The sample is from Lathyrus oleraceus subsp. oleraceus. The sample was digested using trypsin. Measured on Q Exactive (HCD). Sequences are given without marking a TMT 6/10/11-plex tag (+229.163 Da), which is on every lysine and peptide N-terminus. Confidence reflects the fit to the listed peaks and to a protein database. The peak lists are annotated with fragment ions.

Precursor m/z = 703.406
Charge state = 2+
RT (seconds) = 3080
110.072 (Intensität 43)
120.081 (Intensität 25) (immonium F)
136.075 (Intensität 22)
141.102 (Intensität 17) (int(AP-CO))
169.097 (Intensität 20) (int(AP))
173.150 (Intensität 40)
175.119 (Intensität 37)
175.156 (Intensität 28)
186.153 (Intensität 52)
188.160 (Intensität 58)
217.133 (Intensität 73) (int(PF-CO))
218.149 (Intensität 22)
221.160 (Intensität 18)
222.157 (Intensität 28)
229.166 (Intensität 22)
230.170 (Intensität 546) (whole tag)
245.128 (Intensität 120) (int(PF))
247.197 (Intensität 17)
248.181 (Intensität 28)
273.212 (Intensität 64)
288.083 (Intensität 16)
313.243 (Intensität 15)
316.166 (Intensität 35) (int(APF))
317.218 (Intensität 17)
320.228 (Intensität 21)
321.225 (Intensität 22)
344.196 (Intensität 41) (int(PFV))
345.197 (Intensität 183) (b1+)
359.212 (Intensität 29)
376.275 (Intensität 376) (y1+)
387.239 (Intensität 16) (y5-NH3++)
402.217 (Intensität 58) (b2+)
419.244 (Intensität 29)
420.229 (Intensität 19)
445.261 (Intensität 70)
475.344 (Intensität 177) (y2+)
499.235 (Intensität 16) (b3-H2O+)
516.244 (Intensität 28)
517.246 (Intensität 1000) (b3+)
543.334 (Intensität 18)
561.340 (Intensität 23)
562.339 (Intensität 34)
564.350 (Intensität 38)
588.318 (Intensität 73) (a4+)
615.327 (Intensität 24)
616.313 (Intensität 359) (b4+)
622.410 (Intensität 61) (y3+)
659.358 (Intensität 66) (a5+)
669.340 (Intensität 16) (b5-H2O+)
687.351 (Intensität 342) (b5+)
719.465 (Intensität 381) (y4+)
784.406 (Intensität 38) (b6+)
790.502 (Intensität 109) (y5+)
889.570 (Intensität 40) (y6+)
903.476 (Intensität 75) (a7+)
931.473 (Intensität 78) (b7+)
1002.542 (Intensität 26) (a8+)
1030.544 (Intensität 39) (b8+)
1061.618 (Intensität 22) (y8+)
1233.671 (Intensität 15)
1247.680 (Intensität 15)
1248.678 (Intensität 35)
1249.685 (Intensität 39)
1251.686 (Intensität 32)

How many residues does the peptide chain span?
The peptide is 9 residues long.

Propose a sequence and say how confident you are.
  DGDVAPFVK - 0.99

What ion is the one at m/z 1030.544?
m/z 1030.544 is identified as b8+, representing the first 8 residues (DGDVAPFV), charge 1+.